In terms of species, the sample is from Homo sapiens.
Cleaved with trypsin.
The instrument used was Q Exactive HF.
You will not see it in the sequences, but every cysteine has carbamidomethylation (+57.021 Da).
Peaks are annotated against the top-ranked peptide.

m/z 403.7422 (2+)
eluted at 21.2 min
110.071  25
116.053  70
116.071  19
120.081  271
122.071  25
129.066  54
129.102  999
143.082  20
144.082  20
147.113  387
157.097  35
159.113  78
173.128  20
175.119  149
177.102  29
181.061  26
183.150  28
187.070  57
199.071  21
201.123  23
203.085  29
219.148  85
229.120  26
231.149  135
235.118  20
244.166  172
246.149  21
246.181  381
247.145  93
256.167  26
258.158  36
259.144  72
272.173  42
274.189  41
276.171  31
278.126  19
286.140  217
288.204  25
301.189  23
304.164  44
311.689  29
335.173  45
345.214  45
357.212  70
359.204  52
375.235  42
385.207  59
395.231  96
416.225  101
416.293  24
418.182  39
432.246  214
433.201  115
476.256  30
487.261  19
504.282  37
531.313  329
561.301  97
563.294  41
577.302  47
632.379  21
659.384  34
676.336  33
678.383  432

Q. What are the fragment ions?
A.
ion	m/z
y1 +K	147.113
y2 +V	246.181
y4 +GE	432.246
y5 +V	531.313
y6 +F	678.383
b2 +KF	276.171
b3 +V	375.235
b5 +GE	561.301
y1-H2O	129.102
y3-H2O	357.212
b2-H2O	258.158
b2-NH3	259.144
precursor-NH3 2+	395.231
int(VG)	157.097
int(GE)	187.070
int(EV-CO)	201.123
int(FV-CO)	219.148
int(EV)	229.120
int(FV)	247.145
int(VGE)	286.140
int(FVG)	304.164
int(VGEV)	385.207
F immonium	120.081

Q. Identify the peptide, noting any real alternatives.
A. KFVGEVK
Confidence in the match: confident

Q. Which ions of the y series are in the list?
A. y1, y2, y4, y5 and y6.

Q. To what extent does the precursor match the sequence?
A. The expected m/z is 403.7422, making the error +0.1 ppm.